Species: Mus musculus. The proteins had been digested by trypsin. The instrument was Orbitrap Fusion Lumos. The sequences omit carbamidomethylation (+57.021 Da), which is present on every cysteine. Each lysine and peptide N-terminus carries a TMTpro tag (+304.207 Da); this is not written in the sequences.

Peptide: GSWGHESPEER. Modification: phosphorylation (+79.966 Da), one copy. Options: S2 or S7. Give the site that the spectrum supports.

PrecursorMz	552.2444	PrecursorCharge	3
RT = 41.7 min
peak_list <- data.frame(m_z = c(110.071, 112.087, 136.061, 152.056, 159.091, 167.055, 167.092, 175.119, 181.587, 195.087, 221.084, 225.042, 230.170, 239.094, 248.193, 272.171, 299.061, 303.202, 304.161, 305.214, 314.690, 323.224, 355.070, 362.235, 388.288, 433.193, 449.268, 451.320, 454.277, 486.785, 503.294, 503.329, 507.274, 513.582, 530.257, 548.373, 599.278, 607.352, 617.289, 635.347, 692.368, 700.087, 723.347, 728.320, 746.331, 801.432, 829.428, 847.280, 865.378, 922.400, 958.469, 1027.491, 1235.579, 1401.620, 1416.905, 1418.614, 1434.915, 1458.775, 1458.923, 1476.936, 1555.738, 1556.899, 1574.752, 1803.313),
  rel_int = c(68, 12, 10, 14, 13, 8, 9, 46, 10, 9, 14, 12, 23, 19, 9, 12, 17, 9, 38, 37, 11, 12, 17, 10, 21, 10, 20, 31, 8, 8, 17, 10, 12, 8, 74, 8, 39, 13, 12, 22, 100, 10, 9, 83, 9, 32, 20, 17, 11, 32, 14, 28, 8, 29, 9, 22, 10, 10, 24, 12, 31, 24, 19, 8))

The observation of b2 at 449.268, b3 at 635.347 and b4 at 692.368 is consistent with S7 and inconsistent with S2. The site is S7, that is, GSWGHES(ph)PEER.

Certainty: very high, 99%
Ions assigned: 110.071: imm. H, 112.087: imm. R-NH3, 159.091: imm. W, 167.092: GH-CO internal, 175.119: y1, 195.087: GH internal, 304.161: y2, 305.214: tag ion, 362.235: b1, 433.193: y7-H3PO4++, 449.268: b2, 530.257: y4, 599.278: y5-H3PO4, 607.352: a3, 635.347: b3, 692.368: b4, 728.320: y6-H3PO4, 801.432: a5, 829.428: b5, 865.378: y7-H3PO4, 922.400: y8-H3PO4, 958.469: b6, 1027.491: b7-H3PO4